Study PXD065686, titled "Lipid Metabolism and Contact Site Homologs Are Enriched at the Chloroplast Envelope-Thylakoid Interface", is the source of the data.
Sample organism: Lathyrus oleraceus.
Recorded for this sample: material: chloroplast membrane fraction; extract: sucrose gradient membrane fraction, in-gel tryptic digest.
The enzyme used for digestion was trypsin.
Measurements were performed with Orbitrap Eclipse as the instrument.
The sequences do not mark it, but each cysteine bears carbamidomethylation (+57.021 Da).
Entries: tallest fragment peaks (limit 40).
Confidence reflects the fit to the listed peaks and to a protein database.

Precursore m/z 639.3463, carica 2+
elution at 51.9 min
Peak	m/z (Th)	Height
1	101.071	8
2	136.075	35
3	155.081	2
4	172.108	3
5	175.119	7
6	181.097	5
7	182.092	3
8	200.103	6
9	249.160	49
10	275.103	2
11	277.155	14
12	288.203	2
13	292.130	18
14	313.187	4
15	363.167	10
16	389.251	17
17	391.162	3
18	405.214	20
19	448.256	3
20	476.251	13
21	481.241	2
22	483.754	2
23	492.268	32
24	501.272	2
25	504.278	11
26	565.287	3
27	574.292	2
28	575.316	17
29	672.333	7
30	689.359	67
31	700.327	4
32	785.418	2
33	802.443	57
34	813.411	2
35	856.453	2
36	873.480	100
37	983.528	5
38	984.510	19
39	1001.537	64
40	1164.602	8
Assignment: IYQAINADTLR
Probability: 99%
Precursor error: +0.4 ppm
Backbone bonds with an ion: 10 of 10
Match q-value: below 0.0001
Organism: Pisum sativum
Measured neutral mass: 1276.678 Da
Order not fixed by the main ion series: none
Interpreted peaks: 101.071 is Imm-Q | 136.075 is Imm-Y | 172.108 is int. QA-CO | 175.119 is y1 | 200.103 is int. QA | 249.160 is a2 | 277.155 is b2 | 288.203 is y2 | 292.130 is int. YQ | 313.187 is int. QAI | 363.167 is int. YQA | 389.251 is y3 | 405.214 is b3 | 448.256 is a4 | 476.251 is b4 | 492.268 is y9-H2O 2+ | 501.272 is y9 2+ | 504.278 is y4 | 574.292 is y10-NH3 2+ | 575.316 is y5 | 672.333 is y6-NH3 | 689.359 is y6 | 785.418 is y7-NH3 | 802.443 is y7 | 856.453 is y8-NH3 | 873.480 is y8 | 983.528 is y9-H2O | 984.510 is y9-NH3 | 1001.537 is y9 | 1164.602 is y10